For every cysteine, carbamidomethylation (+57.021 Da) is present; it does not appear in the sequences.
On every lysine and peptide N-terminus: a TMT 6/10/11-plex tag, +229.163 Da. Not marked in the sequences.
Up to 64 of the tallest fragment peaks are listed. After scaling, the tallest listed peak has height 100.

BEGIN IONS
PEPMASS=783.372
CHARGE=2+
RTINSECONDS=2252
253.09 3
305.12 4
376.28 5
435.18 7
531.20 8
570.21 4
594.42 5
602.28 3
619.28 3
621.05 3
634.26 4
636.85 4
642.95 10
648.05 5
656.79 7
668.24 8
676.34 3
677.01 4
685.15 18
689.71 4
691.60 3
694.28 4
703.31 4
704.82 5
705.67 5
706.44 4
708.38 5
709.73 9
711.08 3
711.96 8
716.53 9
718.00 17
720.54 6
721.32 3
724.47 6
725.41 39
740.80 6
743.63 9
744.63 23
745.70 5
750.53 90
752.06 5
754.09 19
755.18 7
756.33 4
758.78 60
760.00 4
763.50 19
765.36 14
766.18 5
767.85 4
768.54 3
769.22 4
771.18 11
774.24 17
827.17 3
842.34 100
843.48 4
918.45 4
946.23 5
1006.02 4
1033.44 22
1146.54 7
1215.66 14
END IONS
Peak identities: 253.09 is y2; 648.05 is y5; 531.20 is b3; 602.28 is b4; 918.45 is b7; 1033.44 is b8; 1146.54 is b9; 435.18 is y4-H3PO4; 946.23 is y8-H2O; 1215.66 is b10-H3PO4; 774.24 is prec-H2O++
Proposed peptide: TLSASTQDLS[Phospho]PH
Reliability: firm
Formula: C60[13C]4H106N16[15N]O26P; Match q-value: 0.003; Protein match: Kinesin light chain 3 (KLC3, Q6P597); Protein positions: 493-504; Organism: Homo sapiens; Neutral mass: 1564.729 Da; Residues the ladder does not order: T1-S3, S5-Q7, P11-H12

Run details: This one is from Homo sapiens. The sample: strain: HEK293T; material: cells; extract: phosphopeptide enrichment (Fe-NTA); fraction: 3. The protease used was trypsin. Fragmentation was carried out by CID, with Orbitrap Fusion Lumos as the instrument. Low-resolution MS/MS; allow 0.5 m/z on fragment masses.